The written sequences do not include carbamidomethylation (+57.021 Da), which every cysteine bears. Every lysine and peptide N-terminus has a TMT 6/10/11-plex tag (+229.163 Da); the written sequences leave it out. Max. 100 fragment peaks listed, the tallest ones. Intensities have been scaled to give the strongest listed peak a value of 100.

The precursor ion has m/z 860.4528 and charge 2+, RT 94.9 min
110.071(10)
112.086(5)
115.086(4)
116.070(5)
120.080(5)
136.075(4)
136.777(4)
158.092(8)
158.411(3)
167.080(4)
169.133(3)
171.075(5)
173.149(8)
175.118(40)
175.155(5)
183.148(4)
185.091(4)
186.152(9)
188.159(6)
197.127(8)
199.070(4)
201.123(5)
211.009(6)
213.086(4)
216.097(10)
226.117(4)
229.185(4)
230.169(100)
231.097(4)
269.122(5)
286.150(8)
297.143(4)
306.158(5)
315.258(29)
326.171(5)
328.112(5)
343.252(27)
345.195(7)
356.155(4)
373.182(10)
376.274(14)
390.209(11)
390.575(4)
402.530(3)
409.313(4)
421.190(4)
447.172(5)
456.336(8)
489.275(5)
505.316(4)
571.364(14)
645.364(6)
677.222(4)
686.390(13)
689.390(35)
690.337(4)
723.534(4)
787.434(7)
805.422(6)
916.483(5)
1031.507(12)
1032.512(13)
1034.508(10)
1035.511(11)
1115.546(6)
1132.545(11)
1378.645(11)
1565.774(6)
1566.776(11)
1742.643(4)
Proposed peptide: ILDDTEDTVVSQR
Reliability: firm
Elemental formula: C69[13C]4H123N18[15N]O28
Monoisotopic mass: 1718.8889 Da
Bond coverage: 11 of 12
From protein: RNA-binding protein 34 (RBM34, P42696)
Location: 157-169
Residues whose order the peaks leave open: S11-Q12
What each peak is:
112.086  R-NH3 immonium
158.092  y1-NH3
175.118  y1
201.123  int(TV)
213.086  int(TE-H2O)
216.097  int(SQ)
230.169  tag ion
231.097  int(TE)
286.150  y2-NH3
315.258  a1
343.252  b1
345.195  y6++
373.182  y3-NH3
390.209  y3
447.172  int(TEDT)
456.336  b2
489.275  y4
571.364  b3
686.390  b4
689.390  y6
787.434  b5
916.483  b6
1031.507  b7
1032.512  b7 iso1
1034.508  y9
1035.511  y9 iso1
1132.545  b8

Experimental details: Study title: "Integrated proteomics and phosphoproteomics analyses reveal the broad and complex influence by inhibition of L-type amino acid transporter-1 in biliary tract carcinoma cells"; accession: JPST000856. In terms of species, the sample is from Homo sapiens. Conditions of this sample: strain: KKU-055; material: biliary tract cancer cells; extract: whole proteome. Proteins were proteolysed with trypsin. The peptides were measured on Q Exactive.